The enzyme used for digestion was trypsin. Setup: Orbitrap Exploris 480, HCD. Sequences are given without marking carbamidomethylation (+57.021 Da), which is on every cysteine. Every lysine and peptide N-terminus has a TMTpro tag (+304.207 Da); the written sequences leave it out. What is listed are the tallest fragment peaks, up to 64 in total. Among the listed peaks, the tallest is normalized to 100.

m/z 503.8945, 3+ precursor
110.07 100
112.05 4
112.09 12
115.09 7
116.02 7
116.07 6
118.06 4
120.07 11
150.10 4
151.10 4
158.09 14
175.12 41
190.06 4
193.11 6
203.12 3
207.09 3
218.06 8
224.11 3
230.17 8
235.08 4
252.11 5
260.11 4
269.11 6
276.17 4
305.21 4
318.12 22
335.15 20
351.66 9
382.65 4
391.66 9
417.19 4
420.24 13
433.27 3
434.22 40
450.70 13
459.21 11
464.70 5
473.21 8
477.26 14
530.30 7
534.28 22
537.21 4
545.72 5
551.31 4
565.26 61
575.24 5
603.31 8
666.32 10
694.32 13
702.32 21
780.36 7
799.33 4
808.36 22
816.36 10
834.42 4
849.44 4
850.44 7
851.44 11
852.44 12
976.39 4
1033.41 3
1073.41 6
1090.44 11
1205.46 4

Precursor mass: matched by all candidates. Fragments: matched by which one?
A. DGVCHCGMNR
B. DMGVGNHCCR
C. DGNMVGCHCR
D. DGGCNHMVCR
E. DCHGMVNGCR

DGGCNHMVCR, option D. Number of matched b and y ions: 6 for A, 5 for B, 7 for C, 17 for D and 5 for E.

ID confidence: high, 99%
Interpreted peaks:
110.07,imm H
112.09,imm R-NH3
158.09,y1-NH3
175.12,y1
224.11,internal-NH-CO
252.11,internal-NH
260.11,internal-VC
269.11,internal-HM
305.21,tag ion
318.12,y2-NH3
335.15,y2
351.66,y5(2+)
417.19,y3-NH3
420.24,b1
434.22,y3
464.70,b6-NH3(2+)
473.21,b6(2+)
477.26,b2
534.28,b3
537.21,y9-NH3(2+)
545.72,y9(2+)
565.26,y4
666.32,a4
694.32,b4
702.32,y5
780.36,a5
799.33,y6-NH3
808.36,b5
816.36,y6
976.39,y7
1033.41,y8
1073.41,y9-NH3
1090.44,y9